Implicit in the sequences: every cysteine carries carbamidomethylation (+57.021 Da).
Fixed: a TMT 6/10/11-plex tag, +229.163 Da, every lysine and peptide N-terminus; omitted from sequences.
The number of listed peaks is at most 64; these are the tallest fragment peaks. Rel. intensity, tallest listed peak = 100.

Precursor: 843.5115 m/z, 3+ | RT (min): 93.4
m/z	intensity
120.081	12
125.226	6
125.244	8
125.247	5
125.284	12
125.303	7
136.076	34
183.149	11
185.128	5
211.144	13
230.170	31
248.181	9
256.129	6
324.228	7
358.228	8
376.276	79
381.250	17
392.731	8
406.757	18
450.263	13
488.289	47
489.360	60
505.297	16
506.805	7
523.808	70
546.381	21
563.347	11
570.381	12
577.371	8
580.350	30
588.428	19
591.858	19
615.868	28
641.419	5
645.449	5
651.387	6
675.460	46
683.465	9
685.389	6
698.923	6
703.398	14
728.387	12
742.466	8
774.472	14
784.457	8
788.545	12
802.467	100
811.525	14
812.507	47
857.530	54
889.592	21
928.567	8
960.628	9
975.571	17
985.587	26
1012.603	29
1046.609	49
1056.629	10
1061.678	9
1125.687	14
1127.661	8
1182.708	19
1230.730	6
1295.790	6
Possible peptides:
1) QFPTVPLLGLTATATLSVLK | good
PTMs: only the fixed ones
Bonds covered: 16 of 19
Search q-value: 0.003
Protein match: ATP-dependent DNA helicase (RECQL, A0A8C5BVS8)
Protein's organism: Gadus morhua
Precursor neutral mass: 2527.513 Da
Residues whose order the peaks leave open: P3-T4, P6-L7, T11-A12
Marked peaks: 120.081 immonium F, 230.170 intact tag, 324.228 internal PLL, 358.228 b1, 376.276 y1, 381.250 internal PLLG, 489.360 y2, 505.297 b2, 588.428 y3, 675.460 y4, 685.389 b4-H2O, 703.398 b4, 774.472 a5, 784.457 b5-H2O, 788.545 y5, 802.467 b5, 889.592 y6, 960.628 y7, 1012.603 b7, 1061.678 y8, 1125.687 b8, 1182.708 b9, 1295.790 b10

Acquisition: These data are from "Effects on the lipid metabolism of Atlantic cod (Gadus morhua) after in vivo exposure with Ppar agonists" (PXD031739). This sample is of Gadus morhua origin. Conditions of this sample: material: liver. Cleaved with trypsin. Precursors were fragmented using HCD; instrument: Q Exactive.